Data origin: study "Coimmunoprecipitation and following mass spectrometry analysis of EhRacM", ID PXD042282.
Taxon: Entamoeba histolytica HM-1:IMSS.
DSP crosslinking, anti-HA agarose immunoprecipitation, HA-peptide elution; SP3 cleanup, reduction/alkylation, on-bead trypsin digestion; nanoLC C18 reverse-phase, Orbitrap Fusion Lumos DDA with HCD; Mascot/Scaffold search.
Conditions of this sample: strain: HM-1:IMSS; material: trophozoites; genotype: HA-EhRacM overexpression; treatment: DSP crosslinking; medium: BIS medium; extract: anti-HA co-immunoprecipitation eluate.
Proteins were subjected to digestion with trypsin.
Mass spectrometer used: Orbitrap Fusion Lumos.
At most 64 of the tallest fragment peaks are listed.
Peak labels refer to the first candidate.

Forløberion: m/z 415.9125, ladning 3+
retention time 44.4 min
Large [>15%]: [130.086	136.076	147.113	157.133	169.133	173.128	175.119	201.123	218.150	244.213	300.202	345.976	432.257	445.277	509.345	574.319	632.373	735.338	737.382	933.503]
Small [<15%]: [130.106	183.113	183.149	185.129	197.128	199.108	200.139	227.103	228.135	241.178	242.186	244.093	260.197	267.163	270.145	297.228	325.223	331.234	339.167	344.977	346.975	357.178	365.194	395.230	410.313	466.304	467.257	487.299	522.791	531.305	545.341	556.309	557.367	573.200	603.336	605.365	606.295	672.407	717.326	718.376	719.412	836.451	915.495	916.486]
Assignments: y1 (147.113); y2 (218.150); y3 (331.234); y4 (445.277); y5 (574.319); y6 (737.382); y7 (836.451); y8 (933.503); y8^2+ (467.257); y9^2+ (531.305); b2 (185.129); b5 (509.345); b6 (672.407); b8 (915.495); y1-NH3 (130.086); y2-H2O (200.139); y2-NH3 (201.123); y5-H2O (556.309); y9-NH3^2+ (522.791); b4-NH3^2+ (197.128); a2 (157.133); internal NL (228.135); internal LK (242.186); internal EN (244.093); internal KPV (325.223); internal ENL-H2O (339.167); internal ENL (357.178); imm. Y (136.076)
Putative IDs:
1) ALKPVYENLAK (99%)
Molecular formula: C58H96N14O16
Calculated mass: 1244.7129 Da
Error: +2.2 ppm
Bond coverage: 9 of 10
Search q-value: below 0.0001
Organism: Entamoeba histolytica
Precursor neutral mass: 1244.716 Da
Order taken from the database: A1-L2